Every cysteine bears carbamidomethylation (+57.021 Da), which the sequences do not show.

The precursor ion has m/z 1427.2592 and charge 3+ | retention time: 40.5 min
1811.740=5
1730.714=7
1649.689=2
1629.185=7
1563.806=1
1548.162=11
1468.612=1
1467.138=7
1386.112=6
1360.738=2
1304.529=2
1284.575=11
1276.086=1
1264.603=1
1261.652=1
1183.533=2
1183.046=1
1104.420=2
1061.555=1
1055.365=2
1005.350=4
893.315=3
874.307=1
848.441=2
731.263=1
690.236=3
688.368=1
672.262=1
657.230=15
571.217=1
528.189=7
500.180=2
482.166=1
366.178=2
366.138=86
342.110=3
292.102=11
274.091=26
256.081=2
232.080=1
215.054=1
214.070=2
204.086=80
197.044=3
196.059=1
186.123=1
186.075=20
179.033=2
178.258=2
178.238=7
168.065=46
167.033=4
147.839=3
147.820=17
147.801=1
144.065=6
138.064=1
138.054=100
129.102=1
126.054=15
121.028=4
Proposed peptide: STGKPTLYN[+1913.6770]VSLVMSDTAGTCY via the M+1 peak - 0.90
PTMs: an N-glycan of composition HexNAc4Hex5NeuAc1 on N9 | Elemental formula: C174H280N30O89S2 | Calculated monoisotopic mass: 4277.7748 Da | Explained intensity: 82% | Bonds covered: 8 of 21 | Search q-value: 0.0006 | Measured neutral mass: 4278.756 Da (M+1 peak)
Peak labels:
- 138.05: ox HexNAc fragment
- 144.07: ox HexNAc fragment
- 168.07: ox HexNAc-2H2O
- 186.08: ox HexNAc-H2O
- 186.12: internal GK
- 204.09: ox HexNAc
- 274.09: ox NeuAc-H2O
- 292.10: ox NeuAc
- 342.11: y2
- 366.14: ox HexHexNAc
- 482.17: y4-H2O
- 500.18: y4
- 528.19: ox Hex2HexNAc
- 571.22: y5
- 657.23: ox HexHexNAcNeuAc
- 672.26: y6
- 848.44: b8
- 1005.35: y9
- 1061.56: b10
- 1104.42: y10
- 1183.05: Y0++
- 1284.58: Y1++
- 1304.53: y12
- 1360.74: b13
- 1386.11: Y2++
- 1467.14: Y3++
- 1548.16: Y4++
- 1629.19: Y5++

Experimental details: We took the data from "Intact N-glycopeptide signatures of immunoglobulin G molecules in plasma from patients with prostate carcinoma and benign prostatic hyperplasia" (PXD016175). The material is from Homo sapiens. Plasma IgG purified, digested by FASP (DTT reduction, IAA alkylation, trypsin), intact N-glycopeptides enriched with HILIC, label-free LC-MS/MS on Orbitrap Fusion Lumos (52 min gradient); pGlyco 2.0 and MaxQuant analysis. Conditions of this sample: material: blood plasma, purified IgG; clinical group: prostate carcinoma; extract: HILIC N-glycopeptide enrichment. The digest was prepared with trypsin. The peptide ions were fragmented by HCD; the mass spectrometer was Orbitrap Fusion Lumos.